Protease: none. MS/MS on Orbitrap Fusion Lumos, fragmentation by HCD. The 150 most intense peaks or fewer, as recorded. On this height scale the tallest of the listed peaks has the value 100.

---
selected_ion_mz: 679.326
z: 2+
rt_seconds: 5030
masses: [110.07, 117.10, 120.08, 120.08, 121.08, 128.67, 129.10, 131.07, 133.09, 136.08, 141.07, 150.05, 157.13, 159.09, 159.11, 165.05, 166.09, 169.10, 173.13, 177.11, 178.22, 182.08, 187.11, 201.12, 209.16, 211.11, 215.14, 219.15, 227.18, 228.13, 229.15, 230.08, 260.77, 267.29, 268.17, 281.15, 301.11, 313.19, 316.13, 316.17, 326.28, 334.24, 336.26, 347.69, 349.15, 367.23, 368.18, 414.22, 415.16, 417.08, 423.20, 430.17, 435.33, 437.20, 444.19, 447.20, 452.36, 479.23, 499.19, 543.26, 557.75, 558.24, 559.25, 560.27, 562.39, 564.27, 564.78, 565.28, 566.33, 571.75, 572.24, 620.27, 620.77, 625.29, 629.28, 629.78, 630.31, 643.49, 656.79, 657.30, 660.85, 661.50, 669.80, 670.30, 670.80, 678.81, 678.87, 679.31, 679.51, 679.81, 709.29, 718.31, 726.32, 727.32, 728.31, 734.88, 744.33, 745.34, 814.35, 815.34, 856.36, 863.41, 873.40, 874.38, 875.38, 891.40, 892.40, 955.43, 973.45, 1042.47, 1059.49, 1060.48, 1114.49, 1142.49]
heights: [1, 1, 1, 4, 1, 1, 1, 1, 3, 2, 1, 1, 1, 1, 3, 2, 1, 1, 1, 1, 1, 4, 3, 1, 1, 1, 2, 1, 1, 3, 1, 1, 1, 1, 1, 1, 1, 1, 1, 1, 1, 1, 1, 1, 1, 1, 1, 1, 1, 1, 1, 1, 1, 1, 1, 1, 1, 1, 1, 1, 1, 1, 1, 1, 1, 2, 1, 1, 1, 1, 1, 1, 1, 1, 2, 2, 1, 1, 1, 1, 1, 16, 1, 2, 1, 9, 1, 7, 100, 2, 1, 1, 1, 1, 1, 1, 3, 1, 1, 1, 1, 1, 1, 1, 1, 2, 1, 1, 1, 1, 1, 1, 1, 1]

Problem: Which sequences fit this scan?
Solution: VQWENSFVSVY, 0.99

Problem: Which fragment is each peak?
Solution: F immonium 120.08, F immonium+i 121.08, Y immonium 136.08, W immonium 159.09, y1 182.08, b2-NH3 211.11, b2 228.13, y2 281.15, int(NSF) 349.15, y3 368.18, b3 414.22, int(WEN) 430.17, int(QWE) 444.19, b4 543.26, b5 657.30, b6-H2O 726.32, b6 744.33, b6+i 745.34, a7 863.41, b7-H2O 873.40, b7-NH3 874.38, b7-NH3+i 875.38, b7 891.40, b7+i 892.40, b8-NH3 973.45, b9-H2O 1059.49

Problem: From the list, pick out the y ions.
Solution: y1, y2 and y3.

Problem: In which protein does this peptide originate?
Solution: Pre-mRNA-processing-splicing factor 8 (PRPF8, Q6P2Q9), residues 1168 to 1178.